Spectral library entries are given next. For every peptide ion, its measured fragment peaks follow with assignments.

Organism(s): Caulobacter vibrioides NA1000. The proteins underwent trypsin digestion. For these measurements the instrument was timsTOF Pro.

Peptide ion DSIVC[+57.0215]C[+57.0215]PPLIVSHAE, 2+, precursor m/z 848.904
[298.1389 9] (b3-18)
[299.1383 10]
[316.1461 12] (b3)
[356.1573 8] (y3)
[415.2135 32] (b4)
[433.2380 10] (y8(2+))
[575.2498 32] (b5)
[576.2686 9]
[578.7878 13]
[617.2626 9]
[633.7611 11]
[641.7839 15]
[641.8020 16] (y11(2+))
[650.7519 11]
[651.3060 11]
[654.1738 9]
[655.3407 12] (y6)
[672.7889 8]
[694.8530 34]
[707.2819 10] (a6)
[708.2720 10]
[710.2878 9]
[718.2730 11]
[730.3666 15]
[735.2753 29] (b6)
[737.2701 8]
[741.3259 11]
[747.8851 8] (y13(2+))
[750.8328 12]
[751.2350 21]
[826.3538 17]
[828.8947 12]
[836.7867 17]
[850.8926 20]
[866.4761 11]
[962.5269 95] (y9)
[1123.5585 15]
[1282.5842 21] (y11)
[1696.8038 100] (precursor)
[1700.8278 92]
Conf.: 0.99

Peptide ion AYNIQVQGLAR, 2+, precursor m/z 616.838
[270.1238 11]
[300.1328 10]
[338.1788 9]
[349.1505 59] (b3)
[349.1721 10]
[351.1574 9]
[413.1664 9]
[434.2373 10] (a4)
[462.2307 9] (b4)
[466.2396 10]
[474.2679 11]
[482.2326 10]
[486.2503 10]
[531.2493 9]
[532.7504 14]
[544.3144 53] (y5)
[547.2407 10]
[556.2979 10]
[560.2826 14]
[572.7881 22]
[575.3376 9]
[586.3132 15]
[586.7581 10]
[592.2906 15]
[608.8253 13]
[619.2234 15]
[632.3627 9]
[643.3918 13] (y6)
[674.3260 11]
[695.3517 9]
[713.3593 11]
[738.3799 10]
[749.3149 9]
[771.4265 15]
[771.4484 100] (y7)
[791.3356 9]
[858.4449 10]
[884.5312 20] (y8)
[902.4915 10]
[998.5653 60] (y9)
Conf.: 0.99

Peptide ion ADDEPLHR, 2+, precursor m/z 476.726
[186.2141 3]
[252.1442 5]
[284.0854 3] (b3-18)
[302.0931 13] (b3)
[305.0716 5]
[312.1707 4]
[312.1791 3] (y2)
[317.1763 4] (y5-18(2+))
[342.0909 5] (internal DDE-18)
[348.1715 7]
[360.0986 20] (internal DDE)
[360.6931 3]
[363.1731 5]
[375.1931 4]
[383.6909 7] (y6(2+))
[393.1499 3]
[402.1905 6]
[405.1652 3]
[413.1921 4]
[425.2622 9] (y3)
[462.1660 4]
[467.7589 3]
[504.3032 4] (y4-18)
[505.2868 8] (y4-17)
[522.3118 100] (y4)
[598.2983 5]
[633.3403 6] (y5-18)
[634.3160 5] (y5-17)
[648.3305 4]
[651.3646 16] (y5)
[661.2806 3]
[670.2988 3]
[695.3519 13]
[699.2739 4]
[752.3674 4]
[766.3793 21] (y6)
[852.3779 3]
[881.4052 24] (y7)
[952.5187 4]
[953.4710 20]
Conf.: 0.99

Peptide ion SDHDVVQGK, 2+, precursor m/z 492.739
[253.0890 6]
[315.1646 10] (y3-17)
[332.1888 9] (y3)
[340.1226 12] (b3)
[373.2074 5]
[391.7104 28] (y7(2+))
[401.7036 20]
[423.1964 5]
[431.2627 4] (y4)
[439.8055 6]
[455.1517 29] (b4)
[468.1939 4]
[472.2285 5]
[474.2575 4]
[484.2480 4]
[526.2219 5] (a5)
[530.3286 15] (y5)
[536.2043 5] (b5-18)
[554.2218 28] (b5)
[561.2859 14]
[566.2589 5]
[600.3289 5]
[611.2762 6]
[618.3149 12]
[625.2859 5]
[635.2864 8] (b6-18)
[645.3547 13] (y6)
[653.2852 32] (b6)
[687.3441 7]
[705.3562 17]
[765.3815 8] (y7-17)
[769.3832 16]
[782.4129 28] (y7)
[782.4225 6]
[802.3997 8]
[837.3730 10]
[856.3845 6]
[947.4855 27]
[966.4544 24]
[984.4729 100] (precursor)
Conf.: 0.99